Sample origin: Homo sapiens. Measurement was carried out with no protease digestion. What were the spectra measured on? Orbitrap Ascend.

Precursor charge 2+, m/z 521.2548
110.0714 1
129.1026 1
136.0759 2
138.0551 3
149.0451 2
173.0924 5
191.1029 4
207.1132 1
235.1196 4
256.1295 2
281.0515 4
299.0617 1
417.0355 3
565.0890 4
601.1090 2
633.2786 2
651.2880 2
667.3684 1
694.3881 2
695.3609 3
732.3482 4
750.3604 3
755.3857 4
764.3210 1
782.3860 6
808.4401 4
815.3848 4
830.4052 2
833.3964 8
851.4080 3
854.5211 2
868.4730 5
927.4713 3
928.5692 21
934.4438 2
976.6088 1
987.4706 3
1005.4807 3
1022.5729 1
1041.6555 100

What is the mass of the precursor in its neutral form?
Using (m/z − 1.00728) × 2, the mass is 1040.495 Da.

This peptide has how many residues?
9 residues in total.

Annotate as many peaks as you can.
191.10 = y2 | 235.12 = b2 | 651.29 = b5 | 750.36 = b6 | 851.41 = b7 | 173.09 = y2-H2O | 633.28 = b5-H2O | 732.35 = b6-H2O | 833.40 = b7-H2O | 934.44 = b8-H2O | 110.07 = immonium H

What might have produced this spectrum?
HPWETVTTA
Confidence in the match: 0.99

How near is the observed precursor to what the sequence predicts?
The mass error is +2.2 ppm, as the calculated m/z is 521.2536.

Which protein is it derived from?
PRELI domain containing protein 3B (PRELID3B, Q9Y3B1), residues 12 to 20.

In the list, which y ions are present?
y2.

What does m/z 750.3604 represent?
m/z 750.3604 is b6: the first 6 residues (HPWETV), charge 1+.